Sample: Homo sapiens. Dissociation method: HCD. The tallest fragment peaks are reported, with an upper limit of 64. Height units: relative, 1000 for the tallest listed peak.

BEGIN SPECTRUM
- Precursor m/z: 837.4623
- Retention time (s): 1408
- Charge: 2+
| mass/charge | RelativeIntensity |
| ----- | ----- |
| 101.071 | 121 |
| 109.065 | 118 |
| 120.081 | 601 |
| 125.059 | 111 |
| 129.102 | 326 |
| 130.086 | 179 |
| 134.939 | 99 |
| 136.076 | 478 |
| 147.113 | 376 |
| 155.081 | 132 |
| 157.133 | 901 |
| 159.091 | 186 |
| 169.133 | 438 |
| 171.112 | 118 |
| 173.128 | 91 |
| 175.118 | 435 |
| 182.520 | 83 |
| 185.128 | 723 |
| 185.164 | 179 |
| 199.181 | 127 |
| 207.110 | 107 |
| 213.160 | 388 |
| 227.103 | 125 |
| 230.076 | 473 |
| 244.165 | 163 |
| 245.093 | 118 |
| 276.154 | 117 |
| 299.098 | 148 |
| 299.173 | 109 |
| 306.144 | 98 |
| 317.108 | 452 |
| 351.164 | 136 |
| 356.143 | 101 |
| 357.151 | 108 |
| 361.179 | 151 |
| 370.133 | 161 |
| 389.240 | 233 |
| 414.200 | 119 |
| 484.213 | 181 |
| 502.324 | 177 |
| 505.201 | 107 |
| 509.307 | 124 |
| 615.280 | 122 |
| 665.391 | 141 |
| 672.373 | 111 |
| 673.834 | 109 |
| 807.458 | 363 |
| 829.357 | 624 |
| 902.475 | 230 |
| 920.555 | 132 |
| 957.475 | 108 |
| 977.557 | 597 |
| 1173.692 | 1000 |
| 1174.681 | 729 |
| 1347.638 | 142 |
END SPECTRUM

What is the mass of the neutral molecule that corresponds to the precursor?
1672.910 Da, the result of (m/z minus 1.00728) times 2.

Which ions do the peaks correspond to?
147.11 (y1 +K), 276.15 (y2 +E), 389.24 (y3 +L), 502.32 (y4 +I), 665.39 (y5 +Y), 807.46 (y7 +AA), 920.56 (y8 +L), 977.56 (y9 +G), 1173.69 (y11 +PV), 185.13 (b2 +AL), 299.17 (b3 +N), 414.20 (b4 +D), 129.10 (y1-H2O), 130.09 (y1-NH3), 484.21 (b5-NH3), 157.13 (a2), 171.11 (int(GL)), 230.08 (int(ND)), 299.10 (int(NDS-H2O)), 306.14 (int(AAY)), 317.11 (int(NDS)), 509.31 (int(PVGLAA)), 136.08 (Y immonium)

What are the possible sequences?
#1 ALNDSPVGLAAYILEK [99%]

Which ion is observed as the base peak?
The signal at m/z 1173.692 corresponds to y11, namely the last 11 residues (PVGLAAYILEK), charge 1+.

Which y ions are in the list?
y1, y2, y3, y4, y5, y7, y8, y9 and y11.

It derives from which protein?
Epoxide hydrolase 1 (EPHX1, P07099), residues 313 to 328.

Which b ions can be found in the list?
b2, b3 and b4.